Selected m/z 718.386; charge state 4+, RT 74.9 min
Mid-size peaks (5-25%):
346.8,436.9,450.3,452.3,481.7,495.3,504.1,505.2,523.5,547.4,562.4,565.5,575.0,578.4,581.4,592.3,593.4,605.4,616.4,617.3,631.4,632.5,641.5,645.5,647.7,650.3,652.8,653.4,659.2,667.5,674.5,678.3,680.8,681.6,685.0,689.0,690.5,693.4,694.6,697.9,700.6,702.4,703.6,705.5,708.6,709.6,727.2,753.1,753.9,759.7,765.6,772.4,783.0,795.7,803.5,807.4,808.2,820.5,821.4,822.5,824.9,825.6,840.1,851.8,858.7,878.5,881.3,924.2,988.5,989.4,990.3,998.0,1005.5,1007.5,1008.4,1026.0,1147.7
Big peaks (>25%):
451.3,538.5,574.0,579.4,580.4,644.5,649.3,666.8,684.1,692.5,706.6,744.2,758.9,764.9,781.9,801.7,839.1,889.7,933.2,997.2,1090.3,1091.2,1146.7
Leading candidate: [TMTpro]-EIHDFVLEQFNTSQGELQK[TMTpro]
Certainty: 0.99
Alternative assignments: -
Modifications: a TMTpro tag on the N-terminus and a TMTpro tag on K19
Theoretical neutral mass: 2869.5107 Da
Matched intensity: 39%
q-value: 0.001
Protein match: Phosphatidylinositol 4-kinase alpha (PI4KA, P42356)
Position in protein: 398-416
Organism: Homo sapiens
Neutral mass: 2869.515 Da
Residues the ladder does not order: E1-I2, H3-V6, L7-E8
Assigned peaks: y1+ (451.3), y1+ iso1 (452.3), b6++ (523.5), b2+ (547.4), y2-NH3+ (562.4), y2+ (579.4), y2+ iso1 (580.4), b8++ (644.5), y3-H2O+ (674.5), y3+ (692.5), y3+ iso1 (693.4), b9++ (708.6), b10++ (781.9), y4-H2O+ (803.5), y4+ (821.4), y4+ iso1 (822.5), b11++ (839.1), y5+ (878.5), b12++ (889.7), b13++ (933.2), b14++ (997.2), b16++ (1090.3), b17++ (1146.7)

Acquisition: The sample under study is from Homo sapiens. Sample details: material: retina (macular punch inferior to fovea); mixed in multiplex: post-mortem interval 12 h and 18 h, 7 donors; fraction: high pH fraction 29% acetonitrile. Enzyme: trypsin. The instrument in this experiment was Orbitrap Eclipse; ions were fragmented by CID. Fragments were measured at unit resolution, so match them within 0.5 m/z.